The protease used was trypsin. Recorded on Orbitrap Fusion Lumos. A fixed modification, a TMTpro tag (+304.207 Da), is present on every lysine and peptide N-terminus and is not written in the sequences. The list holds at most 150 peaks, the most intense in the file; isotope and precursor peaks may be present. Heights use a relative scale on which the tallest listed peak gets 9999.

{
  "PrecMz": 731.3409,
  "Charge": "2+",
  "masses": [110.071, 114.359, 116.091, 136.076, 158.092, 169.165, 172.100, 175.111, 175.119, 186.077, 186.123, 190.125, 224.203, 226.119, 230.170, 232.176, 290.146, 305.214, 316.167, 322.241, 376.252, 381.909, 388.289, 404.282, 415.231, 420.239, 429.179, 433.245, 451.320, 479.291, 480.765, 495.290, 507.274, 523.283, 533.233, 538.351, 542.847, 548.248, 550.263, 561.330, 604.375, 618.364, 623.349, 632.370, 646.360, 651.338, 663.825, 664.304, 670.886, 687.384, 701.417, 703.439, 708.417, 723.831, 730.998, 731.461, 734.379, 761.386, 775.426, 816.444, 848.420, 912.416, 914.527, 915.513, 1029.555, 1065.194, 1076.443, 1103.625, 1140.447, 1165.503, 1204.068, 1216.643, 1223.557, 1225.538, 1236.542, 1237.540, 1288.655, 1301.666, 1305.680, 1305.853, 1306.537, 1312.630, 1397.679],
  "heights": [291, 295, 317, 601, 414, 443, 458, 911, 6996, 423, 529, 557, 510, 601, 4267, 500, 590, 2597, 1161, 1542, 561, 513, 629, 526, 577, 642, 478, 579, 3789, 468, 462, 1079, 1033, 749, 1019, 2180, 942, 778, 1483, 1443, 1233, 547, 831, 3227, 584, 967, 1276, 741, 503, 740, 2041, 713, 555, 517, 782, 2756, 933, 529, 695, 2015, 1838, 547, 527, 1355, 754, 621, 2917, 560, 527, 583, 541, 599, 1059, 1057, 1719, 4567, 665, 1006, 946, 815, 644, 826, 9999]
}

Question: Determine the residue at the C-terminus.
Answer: Arginine, R.

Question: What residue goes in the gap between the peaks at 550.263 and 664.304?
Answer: They sit 114.041 apart, and that matches asparagine (N) (residue mass 114.043).

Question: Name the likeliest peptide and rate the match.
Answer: W(+31.99)QM(+15.99)NPYDR
P(correct): 90%
Other possibilities: none

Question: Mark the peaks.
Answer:
- imm Y, 136.08
- y1-NH3, 158.09
- y1, 175.12
- y2, 290.15
- whole tag, 305.21
- a1, 495.29
- b1, 523.28
- y4-NH3, 533.23
- y4, 550.26
- a2, 623.35
- b2, 651.34
- y5, 664.30
- b3-CH4SO, 734.38
- b4-CH4SO, 848.42
- b4, 912.42
- b7-CH4SO, 1223.56

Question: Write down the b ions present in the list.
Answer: b1, b2 and b4.

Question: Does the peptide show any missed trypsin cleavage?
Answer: None were missed.

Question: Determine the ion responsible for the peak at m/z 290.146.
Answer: The signal at m/z 290.146 is annotated y2: the last 2 residues (DR), charge 1+.

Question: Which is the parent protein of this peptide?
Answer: ATP-dependent RNA helicase DDX1 (Ddx1, Q91VR5), residues 91 to 98.